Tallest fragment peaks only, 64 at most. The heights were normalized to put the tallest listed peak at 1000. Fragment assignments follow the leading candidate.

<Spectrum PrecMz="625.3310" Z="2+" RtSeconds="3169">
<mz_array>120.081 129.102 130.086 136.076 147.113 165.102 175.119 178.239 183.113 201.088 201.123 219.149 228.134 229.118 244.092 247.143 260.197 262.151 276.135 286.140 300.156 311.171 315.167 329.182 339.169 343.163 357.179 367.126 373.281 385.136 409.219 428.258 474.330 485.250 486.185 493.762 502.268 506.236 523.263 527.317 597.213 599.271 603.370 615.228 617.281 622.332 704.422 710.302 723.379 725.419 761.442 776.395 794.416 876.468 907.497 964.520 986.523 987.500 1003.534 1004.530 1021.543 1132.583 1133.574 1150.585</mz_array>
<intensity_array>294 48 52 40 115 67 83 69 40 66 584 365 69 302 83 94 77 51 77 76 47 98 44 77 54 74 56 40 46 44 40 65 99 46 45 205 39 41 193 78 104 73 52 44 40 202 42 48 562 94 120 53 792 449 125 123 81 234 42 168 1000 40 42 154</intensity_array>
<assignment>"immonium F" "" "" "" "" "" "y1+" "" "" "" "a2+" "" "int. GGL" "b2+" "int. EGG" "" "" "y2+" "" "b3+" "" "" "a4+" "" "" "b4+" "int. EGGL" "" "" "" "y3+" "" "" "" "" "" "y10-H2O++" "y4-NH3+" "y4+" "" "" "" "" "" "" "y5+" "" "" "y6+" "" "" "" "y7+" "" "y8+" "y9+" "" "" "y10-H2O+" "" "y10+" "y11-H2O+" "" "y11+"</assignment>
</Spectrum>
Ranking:
* VEGGLATVNFSR, probability 99%
Calculated monoisotopic mass: 1248.6463 Da; Matched intensity: 58%; Precursor neutral mass: 1248.647 Da

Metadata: The sample was taken from Moorella thermoacetica ATCC 39073. The sample: strain: ATCC 39073. Digestion of the proteins employed trypsin. How were the spectra acquired? On Orbitrap Fusion Lumos, using HCD.